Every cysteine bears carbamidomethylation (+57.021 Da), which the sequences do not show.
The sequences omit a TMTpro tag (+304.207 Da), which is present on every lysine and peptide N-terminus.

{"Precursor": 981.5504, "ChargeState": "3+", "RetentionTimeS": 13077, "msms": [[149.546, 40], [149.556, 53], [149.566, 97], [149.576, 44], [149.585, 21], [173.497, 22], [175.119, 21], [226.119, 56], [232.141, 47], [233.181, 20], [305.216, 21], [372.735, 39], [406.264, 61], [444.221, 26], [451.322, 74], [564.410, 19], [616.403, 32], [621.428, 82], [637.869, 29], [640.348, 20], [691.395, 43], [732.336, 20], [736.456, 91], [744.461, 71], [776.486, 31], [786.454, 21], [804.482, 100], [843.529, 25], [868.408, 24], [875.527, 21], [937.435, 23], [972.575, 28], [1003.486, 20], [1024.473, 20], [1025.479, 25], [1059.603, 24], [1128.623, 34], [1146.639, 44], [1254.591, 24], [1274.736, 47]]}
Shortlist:
- TPIQVESSPQPSLPAEQLN[+0.9840]GLK	0.99
PTMs: deamidation on N19; Mass error: +1.2 ppm; Share of listed intensity explained: 49%; Bonds covered: 13 of 21; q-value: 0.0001; Protein's organism: Mus musculus; Measured neutral mass: 2941.629 Da; Order not shown by the fragments: P2-I3, P9-Q10, P11-L13, P14-L18
Fragment ions: PQ internal (226.119); whole tag (305.216); b(1) (406.264); y(1) (451.322); y(2) (564.410); b(3) (616.403); y(3) (621.428); y(9)^2 (637.869); y(4) (736.456); b(4) (744.461); y(12)^2 (786.454); b(5) (843.529); b(6) (972.575); b(7) (1059.603); b(8)-H2O (1128.623); b(8) (1146.639); y(9) (1274.736)

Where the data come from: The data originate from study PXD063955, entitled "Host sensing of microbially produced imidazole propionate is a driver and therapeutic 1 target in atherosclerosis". Sample: Mus musculus. The digesting enzyme was trypsin. Instrument used: Orbitrap Fusion. Fragmentation used: HCD.